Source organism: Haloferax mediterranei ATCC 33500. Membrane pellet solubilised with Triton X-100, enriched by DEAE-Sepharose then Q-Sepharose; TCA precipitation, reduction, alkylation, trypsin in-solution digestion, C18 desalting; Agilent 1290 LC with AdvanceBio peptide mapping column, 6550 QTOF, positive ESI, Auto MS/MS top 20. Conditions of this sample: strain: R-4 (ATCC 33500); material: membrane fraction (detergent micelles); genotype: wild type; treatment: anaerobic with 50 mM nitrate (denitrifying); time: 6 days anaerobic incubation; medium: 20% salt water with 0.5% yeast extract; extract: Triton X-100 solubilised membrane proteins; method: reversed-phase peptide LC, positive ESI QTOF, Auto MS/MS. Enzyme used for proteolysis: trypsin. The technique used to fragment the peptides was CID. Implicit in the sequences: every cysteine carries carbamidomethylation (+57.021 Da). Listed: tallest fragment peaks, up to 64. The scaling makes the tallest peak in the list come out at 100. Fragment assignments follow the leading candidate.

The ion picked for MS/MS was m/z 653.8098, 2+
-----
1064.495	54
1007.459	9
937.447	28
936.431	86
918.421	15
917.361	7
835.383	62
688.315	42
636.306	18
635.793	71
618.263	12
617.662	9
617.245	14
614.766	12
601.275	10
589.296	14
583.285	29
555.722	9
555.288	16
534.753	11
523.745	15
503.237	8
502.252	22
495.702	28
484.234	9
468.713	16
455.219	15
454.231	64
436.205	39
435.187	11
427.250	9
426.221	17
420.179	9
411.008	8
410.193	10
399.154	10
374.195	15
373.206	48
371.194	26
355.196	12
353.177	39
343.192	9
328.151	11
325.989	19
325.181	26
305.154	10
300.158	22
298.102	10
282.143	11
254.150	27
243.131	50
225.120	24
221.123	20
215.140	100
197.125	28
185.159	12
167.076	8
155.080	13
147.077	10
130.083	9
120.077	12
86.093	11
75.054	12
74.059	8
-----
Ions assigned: 373.206 is y3 +PEK, 502.252 is y4 +E, 688.315 is y6 +AD, 835.383 is y7 +F, 936.431 is y8 +T, 468.713 is y8++, 1007.459 is y9 +A, 1064.495 is y10 +G, 589.296 is y11++ +L, 243.131 is b2 +EL, 300.158 is b3 +G, 371.194 is b4 +A, 355.196 is y3-H2O, 484.234 is y4-H2O, 918.421 is y8-H2O, 523.745 is y10-H2O++, 225.120 is b2-H2O, 282.143 is b3-H2O, 353.177 is b4-H2O, 454.231 is b5-H2O, 215.140 is a2, 435.187 is internal TFAD, 74.059 is imm(T)
Candidate peptides: {"ELGATFADEPEK": 0.99}
Molecular formula: C57H87N13O22; Calculated mass: 1305.6089 Da; Error: -2.9 ppm; Matched intensity: 53%; Bond coverage: 8 of 11; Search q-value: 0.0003; Species: Haloferax mediterranei; Neutral mass: 1305.605 Da